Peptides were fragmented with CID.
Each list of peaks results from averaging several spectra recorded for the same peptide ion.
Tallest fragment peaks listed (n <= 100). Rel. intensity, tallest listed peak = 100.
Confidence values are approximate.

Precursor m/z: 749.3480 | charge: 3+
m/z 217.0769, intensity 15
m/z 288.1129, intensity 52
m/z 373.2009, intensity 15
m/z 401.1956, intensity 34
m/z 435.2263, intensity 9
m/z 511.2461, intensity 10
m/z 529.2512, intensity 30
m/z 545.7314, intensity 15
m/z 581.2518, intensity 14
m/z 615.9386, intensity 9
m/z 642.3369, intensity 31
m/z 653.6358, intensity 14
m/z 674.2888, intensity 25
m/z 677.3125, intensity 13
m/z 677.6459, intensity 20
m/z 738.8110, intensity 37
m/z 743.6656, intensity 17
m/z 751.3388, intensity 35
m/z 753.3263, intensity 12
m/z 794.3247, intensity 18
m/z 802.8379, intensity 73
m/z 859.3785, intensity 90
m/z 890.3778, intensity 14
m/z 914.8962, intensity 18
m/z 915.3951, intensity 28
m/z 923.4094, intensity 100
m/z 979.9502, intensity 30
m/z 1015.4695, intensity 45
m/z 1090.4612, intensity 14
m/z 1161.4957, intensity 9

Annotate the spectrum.
923.4094: y15++, 859.3785: y14++, 802.8379: y13++, 288.1129: b3, 1015.4695: y17++, 738.8110: y12++, 401.1956: b4, 642.3369: b6, 979.9502: y16++, 529.2512: b5, 915.3951: y15-NH3++ 13C, 674.2888: y11++, 677.6459: y17+++ 13C, 914.8962: y15-NH3++, 794.3247: y13-NH3++, 743.6656: precursor-NH3+++, 373.2009: a4, 545.7314: y9++, 217.0769: b2, 581.2518: y10++, 1090.4612: y9, 653.6358: y16+++, 890.3778: y7, 677.3125: y17+++, 753.3263: y6, 511.2461: b5-H2O, 1161.4957: y10, 435.2263: y3

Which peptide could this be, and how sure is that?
{"SEALQLQEWAAEHC[+57.0215]SAPYR": "firm, 99%"}